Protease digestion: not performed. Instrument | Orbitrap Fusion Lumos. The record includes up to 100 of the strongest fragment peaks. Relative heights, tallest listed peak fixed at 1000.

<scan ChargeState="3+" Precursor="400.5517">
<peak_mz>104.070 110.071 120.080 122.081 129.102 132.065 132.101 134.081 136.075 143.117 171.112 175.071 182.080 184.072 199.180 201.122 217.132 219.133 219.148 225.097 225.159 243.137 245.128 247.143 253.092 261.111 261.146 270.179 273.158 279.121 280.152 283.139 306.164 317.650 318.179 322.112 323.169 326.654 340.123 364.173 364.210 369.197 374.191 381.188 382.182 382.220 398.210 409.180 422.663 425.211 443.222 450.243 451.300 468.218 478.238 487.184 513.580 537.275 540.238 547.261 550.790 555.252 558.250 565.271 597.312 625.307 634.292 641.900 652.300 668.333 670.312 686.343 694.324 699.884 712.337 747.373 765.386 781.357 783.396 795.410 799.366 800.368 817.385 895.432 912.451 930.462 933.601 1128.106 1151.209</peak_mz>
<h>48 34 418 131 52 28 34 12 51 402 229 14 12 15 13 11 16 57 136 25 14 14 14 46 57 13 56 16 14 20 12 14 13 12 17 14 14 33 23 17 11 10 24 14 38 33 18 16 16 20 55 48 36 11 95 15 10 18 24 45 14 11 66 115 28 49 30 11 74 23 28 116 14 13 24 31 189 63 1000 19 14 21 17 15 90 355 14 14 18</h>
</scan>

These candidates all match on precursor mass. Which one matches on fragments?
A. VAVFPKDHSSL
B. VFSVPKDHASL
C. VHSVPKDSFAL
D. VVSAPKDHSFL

A, which is VAVFPKDHSSL. Matching b and y ions: 11 for A, 4 for B, 2 for C and 2 for D.

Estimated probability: 99%
Annotated peaks: 132.101 = y1, 219.133 = y2, 306.164 = y3, 443.222 = y4, 558.250 = y5, 686.343 = y6, 783.396 = y7, 930.462 = y8, 550.790 = y10²⁺, 171.112 = b2, 270.179 = b3, 201.122 = y2-H2O, 425.211 = y4-H2O, 540.238 = y5-H2O, 668.333 = y6-H2O, 765.386 = y7-H2O, 912.451 = y8-H2O, 143.117 = a2, 175.071 = int(SS), 217.132 = int(FP-CO), 219.148 = int(VF-CO), 225.097 = int(HS), 245.128 = int(FP), 247.143 = int(VF), 253.092 = int(DH), 318.179 = int(AVF), 322.112 = int(DHS-H2O), 340.123 = int(DHS), 381.188 = int(KDH), 468.218 = int(KDHS), 478.238 = int(PKDH), 565.271 = int(PKDHS), 652.300 = int(PKDHSS), 110.071 = imm(H), 120.080 = imm(F)